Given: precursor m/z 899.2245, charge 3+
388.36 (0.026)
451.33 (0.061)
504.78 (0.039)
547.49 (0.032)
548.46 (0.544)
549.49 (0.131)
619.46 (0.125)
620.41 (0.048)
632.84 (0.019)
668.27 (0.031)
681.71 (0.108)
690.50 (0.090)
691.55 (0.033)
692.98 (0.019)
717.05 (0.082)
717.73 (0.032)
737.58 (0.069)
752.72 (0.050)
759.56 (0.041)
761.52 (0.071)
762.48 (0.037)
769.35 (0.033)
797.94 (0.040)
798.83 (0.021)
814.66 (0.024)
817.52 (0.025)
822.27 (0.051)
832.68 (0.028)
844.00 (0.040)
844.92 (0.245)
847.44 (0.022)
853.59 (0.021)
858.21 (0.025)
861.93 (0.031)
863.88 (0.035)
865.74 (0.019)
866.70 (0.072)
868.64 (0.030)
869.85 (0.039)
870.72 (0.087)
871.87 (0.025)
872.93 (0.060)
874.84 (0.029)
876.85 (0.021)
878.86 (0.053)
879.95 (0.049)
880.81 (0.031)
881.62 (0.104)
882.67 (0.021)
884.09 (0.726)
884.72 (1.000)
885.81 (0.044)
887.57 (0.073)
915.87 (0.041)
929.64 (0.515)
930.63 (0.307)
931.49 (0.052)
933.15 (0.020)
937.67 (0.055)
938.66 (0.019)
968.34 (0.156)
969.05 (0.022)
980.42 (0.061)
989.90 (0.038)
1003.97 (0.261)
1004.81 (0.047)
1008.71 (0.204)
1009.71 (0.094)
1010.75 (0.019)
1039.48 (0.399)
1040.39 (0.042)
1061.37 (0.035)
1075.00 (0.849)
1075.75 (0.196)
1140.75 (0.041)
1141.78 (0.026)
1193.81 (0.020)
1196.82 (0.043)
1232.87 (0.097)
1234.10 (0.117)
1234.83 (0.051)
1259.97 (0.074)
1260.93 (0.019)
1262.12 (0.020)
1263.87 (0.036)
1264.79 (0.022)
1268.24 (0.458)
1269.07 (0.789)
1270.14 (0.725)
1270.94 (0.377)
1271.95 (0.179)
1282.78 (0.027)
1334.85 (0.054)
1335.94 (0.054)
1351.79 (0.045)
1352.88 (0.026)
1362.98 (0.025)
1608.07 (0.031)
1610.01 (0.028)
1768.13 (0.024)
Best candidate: (+304.21)-K(+304.21)EAAPSAAK(+304.21)PAAAAPK(+304.21)
Certainty: confident
Formula: C97[13C]28H211N23[15N]8O32
Calculated mass: 2694.6539 Da
Error: -0.8 ppm
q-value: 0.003
Source protein: IP17216p (RpL23a, A1A6X4)
Observed mass: 2694.652 Da
Matched peaks: b(14)++ 1075.00 | b(9)++ 884.09 | y(2)+ 548.46 | y(7)+ 929.64 | b(13)++ 1039.48 | y(7)+ iso1 930.63 | b(12)++ 1003.97 | y(12)++ 844.92 | b(4)+ 1008.71 | b(11)++ 968.34 | y(2)+ iso1 549.49 | y(3)+ 619.46 | y(8)++ 681.71 | b(4)+ iso1 1009.71 | y(4)+ 690.50 | y(9)++ 717.05 | b(2)+ 866.70 | y(5)+ 761.52 | b(1)+ 737.58 | y(1)+ 451.33 | b(3)+ 937.67 | b(8)+ iso1 1335.94 | b(8)+ 1334.85 | y(10)++ 752.72 | y(3)+ iso1 620.41 | y(5)+ iso1 762.48 | b(7)+ 1263.87 | y(4)+ iso1 691.55 | y(6)+ 832.68 | b(7)+ iso1 1264.79 | b(3)+ iso1 938.66

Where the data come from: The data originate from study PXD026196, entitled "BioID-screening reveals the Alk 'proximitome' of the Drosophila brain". Taxonomy: Drosophila melanogaster. Conditions of this sample: material: larval brain; extract: streptavidin pull-down of biotinylated proteins. The protease here was trypsin. Instrument: Orbitrap Fusion Lumos (fragmentation by CID). Fragments were measured at unit resolution, so match them within 0.5 m/z.